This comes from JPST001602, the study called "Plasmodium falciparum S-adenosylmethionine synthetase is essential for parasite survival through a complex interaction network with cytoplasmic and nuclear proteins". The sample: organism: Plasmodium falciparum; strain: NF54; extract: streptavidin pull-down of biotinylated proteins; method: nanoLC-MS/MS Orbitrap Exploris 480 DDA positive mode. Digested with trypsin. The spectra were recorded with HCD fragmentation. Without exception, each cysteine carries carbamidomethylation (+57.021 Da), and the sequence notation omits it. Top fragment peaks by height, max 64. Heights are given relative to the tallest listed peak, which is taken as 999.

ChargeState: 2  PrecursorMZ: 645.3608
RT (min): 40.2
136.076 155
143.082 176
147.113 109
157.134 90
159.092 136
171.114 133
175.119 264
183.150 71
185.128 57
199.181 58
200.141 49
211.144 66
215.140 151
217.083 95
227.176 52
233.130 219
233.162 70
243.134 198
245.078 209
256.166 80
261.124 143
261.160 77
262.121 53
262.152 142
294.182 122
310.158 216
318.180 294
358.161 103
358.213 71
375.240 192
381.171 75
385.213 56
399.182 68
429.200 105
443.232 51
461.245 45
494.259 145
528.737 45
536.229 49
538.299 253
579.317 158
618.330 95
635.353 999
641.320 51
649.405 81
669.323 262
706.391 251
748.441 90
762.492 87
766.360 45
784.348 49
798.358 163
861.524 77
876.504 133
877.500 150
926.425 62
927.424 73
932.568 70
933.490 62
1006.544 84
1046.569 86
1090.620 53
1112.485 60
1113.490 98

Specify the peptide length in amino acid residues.
Peptide length = 11 residues.

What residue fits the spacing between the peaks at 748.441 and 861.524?
Here the gap is 113.083, a match for leucine or isoleucine (L/I) with its residue mass of 113.084.

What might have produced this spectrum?
DEIAILFNNLK
Estimated probability: 99%

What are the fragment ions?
{"y1": 147.113, "y5": 635.353, "y5(2+)": 318.180, "y6": 748.441, "y7": 861.524, "y8": 932.568, "b2": 245.078, "b3": 358.161, "b4": 429.200, "y5-NH3": 618.330, "a2": 217.083}

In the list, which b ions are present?
b2, b3 and b4.

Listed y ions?
y1, y5, y6, y7 and y8.

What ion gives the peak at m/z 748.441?
That's y6 at m/z 748.441, in other words the last 6 residues (LFNNLK), charge 1+.